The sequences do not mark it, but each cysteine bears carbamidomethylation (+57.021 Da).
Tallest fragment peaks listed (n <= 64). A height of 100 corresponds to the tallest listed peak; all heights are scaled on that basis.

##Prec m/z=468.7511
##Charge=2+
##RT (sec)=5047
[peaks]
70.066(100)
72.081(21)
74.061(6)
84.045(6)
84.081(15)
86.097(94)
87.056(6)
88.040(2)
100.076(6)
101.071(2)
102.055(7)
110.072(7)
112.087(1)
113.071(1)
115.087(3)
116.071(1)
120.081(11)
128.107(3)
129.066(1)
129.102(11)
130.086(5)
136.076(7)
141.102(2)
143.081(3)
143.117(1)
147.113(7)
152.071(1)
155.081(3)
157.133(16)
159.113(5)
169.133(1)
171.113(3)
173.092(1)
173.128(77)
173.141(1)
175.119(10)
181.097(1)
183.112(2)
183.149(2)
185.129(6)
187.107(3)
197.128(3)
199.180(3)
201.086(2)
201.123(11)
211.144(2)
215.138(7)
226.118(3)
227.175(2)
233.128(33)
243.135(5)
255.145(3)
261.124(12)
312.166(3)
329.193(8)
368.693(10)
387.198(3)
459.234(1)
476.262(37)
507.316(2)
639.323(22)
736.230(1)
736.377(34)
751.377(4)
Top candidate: SLPYFGPR
P(correct): 0.99
Calculated monoisotopic mass: 935.4865 Da | Precursor mass error: +1.2 ppm | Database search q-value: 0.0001 | Protein match: Trafficking protein particle complex subunit (TRAPPC1, A0A674HUF5) | Protein positions: 136-143 | Order not shown by the fragments: S1-L2, G6-P7
Explained peaks:
imm(P) 70.066
imm(L/I) 86.097
imm(R-NH3) 112.087
imm(F) 120.081
imm(Y) 136.076
GP internal 155.081
a_2 173.128
y_1 175.119
b_2-H2O 183.112
LP-CO internal 183.149
b_2 201.123
LP internal 211.144
PY-CO internal 233.128
y_2-NH3 255.145
PY internal 261.124
y_3-NH3 312.166
y_3 329.193
y_6++ 368.693
y_4-NH3 459.234
y_4 476.262
y_5 639.323
y_6 736.377

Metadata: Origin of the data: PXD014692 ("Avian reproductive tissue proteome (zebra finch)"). Species: Taeniopygia guttata. The study characterises the germline-restricted chromosome (GRC) of the zebra finch and tests whether GRC-linked gene paralogs are translated. Testes from seven males and ovaries from two females were analysed by gel-fractionated shotgun proteomics, searching for peptides specific to GRC-linked versus autosomal paralogs. Sample conditions: run type: fraction series; extract: RIPA buffer protein extract, SDS-PAGE in-gel tryptic digest. Proteolysis: trypsin. The instrument was Q Exactive, and the fragmentation method was HCD.